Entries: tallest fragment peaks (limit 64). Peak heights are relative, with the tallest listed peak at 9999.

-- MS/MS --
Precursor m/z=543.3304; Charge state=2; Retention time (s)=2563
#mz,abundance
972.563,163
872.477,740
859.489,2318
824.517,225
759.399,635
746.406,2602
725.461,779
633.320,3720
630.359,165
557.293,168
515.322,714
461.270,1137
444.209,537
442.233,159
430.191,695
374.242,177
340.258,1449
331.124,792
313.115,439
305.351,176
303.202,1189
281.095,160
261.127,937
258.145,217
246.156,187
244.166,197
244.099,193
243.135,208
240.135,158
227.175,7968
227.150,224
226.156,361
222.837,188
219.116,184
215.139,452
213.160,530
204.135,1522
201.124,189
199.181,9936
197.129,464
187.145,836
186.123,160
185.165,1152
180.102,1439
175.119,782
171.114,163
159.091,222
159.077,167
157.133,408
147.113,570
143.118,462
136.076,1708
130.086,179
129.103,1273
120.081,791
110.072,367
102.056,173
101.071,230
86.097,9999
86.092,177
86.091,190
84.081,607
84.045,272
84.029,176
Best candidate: ILLIGDSAVGK
Reliability: 99%
Calculated mass: 1084.6492 Da
Mass error: -2.7 ppm
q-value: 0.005
Peaks accounted for: 84.081 K-17 immonium, 86.097 L/I immonium, 129.103 y(1)-18, 130.086 y(1)-17, 143.118 internal IG-28, 147.113 y(1), 159.077 internal SA, 171.114 internal IG, 186.123 y(2)-18, 199.181 a(2), 204.135 y(2), 227.175 b(2), 240.135 internal SAV-18, 258.145 internal SAV, 303.202 y(3), 331.124 internal GDSA, 340.258 b(3), 374.242 y(4), 461.270 y(5), 633.320 y(7), 746.406 y(8), 859.489 y(9), 972.563 y(10)

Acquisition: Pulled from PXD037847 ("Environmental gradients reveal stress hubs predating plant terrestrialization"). Recorded for this sample: organism: Mesotaenium endlicherianum; medium: Woods Hole medium; time: 23 days growth; setting: 22 °C, 70-80 µmol photons m-2 s-1. Proteins were proteolysed with trypsin. Which instrument and fragmentation? Q Exactive HF and HCD.